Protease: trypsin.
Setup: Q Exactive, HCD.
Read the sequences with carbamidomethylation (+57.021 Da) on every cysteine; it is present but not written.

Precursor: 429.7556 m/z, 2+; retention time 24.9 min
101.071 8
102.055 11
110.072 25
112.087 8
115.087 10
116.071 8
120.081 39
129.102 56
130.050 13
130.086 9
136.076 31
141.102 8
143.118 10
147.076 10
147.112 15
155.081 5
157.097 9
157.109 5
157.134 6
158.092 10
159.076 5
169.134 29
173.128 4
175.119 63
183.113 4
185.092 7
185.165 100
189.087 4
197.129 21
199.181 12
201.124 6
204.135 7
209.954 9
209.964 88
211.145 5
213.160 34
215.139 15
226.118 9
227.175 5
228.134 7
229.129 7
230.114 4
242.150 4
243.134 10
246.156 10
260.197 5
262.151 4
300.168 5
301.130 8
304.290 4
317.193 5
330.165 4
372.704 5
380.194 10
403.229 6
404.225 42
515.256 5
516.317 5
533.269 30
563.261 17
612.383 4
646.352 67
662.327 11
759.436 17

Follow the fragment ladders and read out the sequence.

From precursor m/z 429.7556 and charge 2+, the neutral mass comes to 857.497 Da.

Reading the y ions from the C-terminus, with water plus a proton (19.018) as the start:
y1 175.119: +156.101 = R
y2 246.156: +71.037 = A
y3 317.193: +71.037 = A
y4 404.225: +87.032 = S
y5 533.269: +129.044 = E
y6 646.352: +113.083 = L/I
y7 759.436: +113.084 = L/I
Subtracting the last y ion from MH+: 99.07 = V

The assignment is VLLESAAR, and calculation gives its mass as 857.497 Da. Note that the steps do not separate L from I.

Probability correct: 99%
Peak labels: 102.055 imm(E) | 112.087 imm(R-NH3) | 157.109 y1-H2O | 158.092 y1-NH3 | 175.119 y1 | 185.165 a2 | 213.160 b2 | 229.129 y2-NH3 | 230.114 internal SAA | 246.156 y2 | 300.168 y3-NH3 | 317.193 y3 | 330.165 internal LES | 404.225 y4 | 515.256 y5-H2O | 533.269 y5 | 646.352 y6 | 759.436 y7